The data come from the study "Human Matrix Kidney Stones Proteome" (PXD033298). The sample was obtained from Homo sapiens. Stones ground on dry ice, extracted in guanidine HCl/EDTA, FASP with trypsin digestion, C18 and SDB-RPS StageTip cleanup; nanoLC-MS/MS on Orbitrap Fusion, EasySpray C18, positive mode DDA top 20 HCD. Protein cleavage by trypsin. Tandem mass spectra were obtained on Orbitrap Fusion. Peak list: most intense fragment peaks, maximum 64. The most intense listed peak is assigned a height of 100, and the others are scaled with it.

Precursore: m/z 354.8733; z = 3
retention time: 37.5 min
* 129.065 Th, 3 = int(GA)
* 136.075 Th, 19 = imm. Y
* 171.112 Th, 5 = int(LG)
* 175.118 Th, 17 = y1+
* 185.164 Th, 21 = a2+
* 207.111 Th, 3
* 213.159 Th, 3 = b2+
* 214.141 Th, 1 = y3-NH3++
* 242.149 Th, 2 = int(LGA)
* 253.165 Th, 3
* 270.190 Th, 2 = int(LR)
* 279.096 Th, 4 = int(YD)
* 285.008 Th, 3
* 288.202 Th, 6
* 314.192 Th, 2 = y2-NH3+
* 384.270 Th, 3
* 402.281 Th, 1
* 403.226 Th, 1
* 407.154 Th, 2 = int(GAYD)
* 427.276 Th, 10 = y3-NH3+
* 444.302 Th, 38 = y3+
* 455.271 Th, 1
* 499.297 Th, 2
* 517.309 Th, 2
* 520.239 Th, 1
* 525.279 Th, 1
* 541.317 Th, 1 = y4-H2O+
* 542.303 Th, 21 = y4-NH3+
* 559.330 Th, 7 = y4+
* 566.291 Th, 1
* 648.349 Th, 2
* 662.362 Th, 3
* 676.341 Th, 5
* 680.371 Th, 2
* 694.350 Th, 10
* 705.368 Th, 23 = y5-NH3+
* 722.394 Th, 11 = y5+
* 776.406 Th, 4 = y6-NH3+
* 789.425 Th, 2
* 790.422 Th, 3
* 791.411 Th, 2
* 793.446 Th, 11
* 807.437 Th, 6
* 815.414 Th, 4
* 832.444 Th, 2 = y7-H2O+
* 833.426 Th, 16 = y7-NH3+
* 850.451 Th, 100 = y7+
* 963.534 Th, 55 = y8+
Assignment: VLGAYDLRR (prob. 99%)
Modified residues: none | Elemental formula: C47H79N15O13 | Calculated mass: 1061.5982 Da | Mass error: -0.1 ppm | Matched intensity: 83% | Protein match: Azurocidin (AZU1, P20160) | Protein positions: 80-88 | Organism: Homo sapiens | Precursor neutral mass: 1061.598 Da